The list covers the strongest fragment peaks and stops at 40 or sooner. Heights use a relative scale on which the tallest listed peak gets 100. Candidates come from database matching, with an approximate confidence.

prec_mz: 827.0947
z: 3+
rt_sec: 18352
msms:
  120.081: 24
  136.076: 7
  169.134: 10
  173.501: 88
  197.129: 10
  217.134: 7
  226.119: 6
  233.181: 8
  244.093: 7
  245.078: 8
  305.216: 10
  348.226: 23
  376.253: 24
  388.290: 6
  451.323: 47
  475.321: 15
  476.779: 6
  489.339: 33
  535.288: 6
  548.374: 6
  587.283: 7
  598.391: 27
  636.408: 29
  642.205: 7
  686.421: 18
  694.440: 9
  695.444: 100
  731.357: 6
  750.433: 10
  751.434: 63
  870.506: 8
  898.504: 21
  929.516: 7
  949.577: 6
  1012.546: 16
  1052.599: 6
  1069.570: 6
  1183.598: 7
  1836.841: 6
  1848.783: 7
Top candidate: [TMTpro]-ALFDFNGNDEEDLPFK[TMTpro]
Confidence: firm
Modified residues: a TMTpro tag on the N-terminus and a TMTpro tag on K16 | Formula: C101[13C]14H169N21[15N]4O35 | Precursor error: +2.4 ppm | Backbone bonds with an ion: 11 of 15 | Residues whose order the peaks leave open: N8-E10, E11-L13
Marked peaks:
451.323,y1+
598.391,y2+
695.444,y3+
348.226,y3++
1052.599,y6+
376.253,b1+
489.339,b2+
636.408,b3+
751.434,b4+
898.504,b5+
1012.546,b6+
1069.570,b7+
870.506,a5+
245.078,internal DE
120.081,F immonium
305.216,whole tag

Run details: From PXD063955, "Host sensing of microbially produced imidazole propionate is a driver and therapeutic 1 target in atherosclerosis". Species sampled: Mus musculus. The study tests whether the microbial metabolite imidazole propionate (ImP) drives atherosclerosis through the imidazoline-1 receptor in myeloid cells. Mouse bone marrow-derived macrophages and embryonic fibroblasts were treated in vitro with or without ImP (10 µM), with or without the receptor antagonist AGN192403, for 3 h, then analysed by proteomics and phosphoproteomics. Proteins were digested with trypsin. The instrument was Orbitrap Fusion, and the fragmentation method was HCD.